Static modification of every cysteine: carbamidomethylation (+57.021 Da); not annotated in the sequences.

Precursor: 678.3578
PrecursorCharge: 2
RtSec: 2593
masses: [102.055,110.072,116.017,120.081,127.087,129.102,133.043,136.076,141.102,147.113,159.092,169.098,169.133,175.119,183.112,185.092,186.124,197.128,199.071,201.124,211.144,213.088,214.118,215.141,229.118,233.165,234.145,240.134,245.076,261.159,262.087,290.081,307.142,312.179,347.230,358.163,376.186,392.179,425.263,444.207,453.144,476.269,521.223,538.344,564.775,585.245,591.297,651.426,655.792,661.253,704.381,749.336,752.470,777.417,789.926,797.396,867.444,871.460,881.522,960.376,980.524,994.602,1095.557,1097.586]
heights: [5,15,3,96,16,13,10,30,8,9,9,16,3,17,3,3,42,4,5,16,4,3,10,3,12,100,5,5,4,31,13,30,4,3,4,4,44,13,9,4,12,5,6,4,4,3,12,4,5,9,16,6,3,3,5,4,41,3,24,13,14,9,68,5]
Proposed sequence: FIDIYLDELSK
Certainty: very strong, 99%
Other candidates: -
Modified residues: none
Formula: C64H98N12O20
Intensity explained: 61%
Protein match: Ribosomal RNA processing protein 1 homolog B (RRP1B, Q14684)
Protein positions: 168-178
Species: Homo sapiens
Precursor neutral mass: 1354.701 Da
Annotation:
102.055 → immonium E
120.081 → immonium F
129.102 → y1-H2O
136.076 → immonium Y
147.113 → y1
183.112 → internal LS-H2O
201.124 → internal LS
229.118 → internal ID
233.165 → a2
234.145 → y2
245.076 → internal DE
261.159 → b2
347.230 → y3
358.163 → internal LDE
376.186 → b3
392.179 → internal DIY
476.269 → y4
521.223 → internal YLDE
591.297 → y5
704.381 → y6
867.444 → y7
980.524 → y8
1095.557 → y9

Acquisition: The sample under study is from Homo sapiens. Sample details: run type: fraction series; strain: Hep3B; material: cells; health: hepatocellular carcinoma; method: Q Exactive, data-dependent LC-MS/MS; fraction: fraction 12. Peptides were fragmented with HCD.